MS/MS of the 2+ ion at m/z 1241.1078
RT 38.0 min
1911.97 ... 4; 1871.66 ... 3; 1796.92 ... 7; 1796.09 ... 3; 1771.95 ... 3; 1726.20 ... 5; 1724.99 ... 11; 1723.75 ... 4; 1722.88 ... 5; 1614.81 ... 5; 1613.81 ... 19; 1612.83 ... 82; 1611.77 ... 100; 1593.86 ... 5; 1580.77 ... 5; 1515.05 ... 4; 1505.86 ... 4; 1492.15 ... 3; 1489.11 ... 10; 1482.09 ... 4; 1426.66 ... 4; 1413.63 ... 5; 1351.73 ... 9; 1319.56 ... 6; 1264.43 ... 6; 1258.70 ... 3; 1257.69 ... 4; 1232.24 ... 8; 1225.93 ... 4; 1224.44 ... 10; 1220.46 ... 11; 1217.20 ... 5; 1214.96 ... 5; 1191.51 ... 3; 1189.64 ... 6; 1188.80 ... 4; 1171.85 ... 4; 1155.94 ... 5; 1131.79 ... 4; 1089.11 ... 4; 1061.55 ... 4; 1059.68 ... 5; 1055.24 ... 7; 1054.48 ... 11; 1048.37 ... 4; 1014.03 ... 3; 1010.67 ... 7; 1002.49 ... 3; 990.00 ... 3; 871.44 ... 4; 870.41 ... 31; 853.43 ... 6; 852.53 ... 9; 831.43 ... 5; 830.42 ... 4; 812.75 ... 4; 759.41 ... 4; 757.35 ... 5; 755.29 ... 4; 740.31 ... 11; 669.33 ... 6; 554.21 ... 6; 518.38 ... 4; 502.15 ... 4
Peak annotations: 518.38 (y4); 759.41 (y7); 830.42 (y8); 1002.49 (y10); 1059.68 (y11); 1188.80 (y12); 1351.73 (y13); 1611.77 (y15); 1724.99 (y16); 1796.09 (y17); 757.35 (b7); 870.41 (b8); 1580.77 (b14); 1722.88 (b16); 1593.86 (y15-H2O); 554.21 (b5-NH3); 669.33 (b6-NH3); 740.31 (b7-NH3); 852.53 (b8-H2O); 1232.24 (precursor-H2O²⁺); 871.44 (b8 M+1); 1612.83 (y15 M+1); 1723.75 (b16 M+1)
Candidate: QEELADALPYYEGTAAGALEELK
Probability correct: 0.99
PTMs: none | Elemental formula: C110H169N25O40 | Intensity explained: 60% | From protein: PHP domain-containing protein (B2M23_13265, A0AAC9QVE8) | Observed mass: 2480.201 Da | Residues whose order the peaks leave open: Q1-D6, P9-Y10, G17-L19, E20-K23

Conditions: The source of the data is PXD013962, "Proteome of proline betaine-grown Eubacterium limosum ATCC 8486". In terms of species, the sample is from Eubacterium limosum. Recorded for this sample: strain: ATCC 8486; material: cells; medium: defined medium with 50 mM proline betaine; treatment: growth substrate proline betaine. Proteolysis: trypsin. For these measurements the instrument was Orbitrap Fusion. Fragment masses are of low resolution, good to about 0.5 m/z.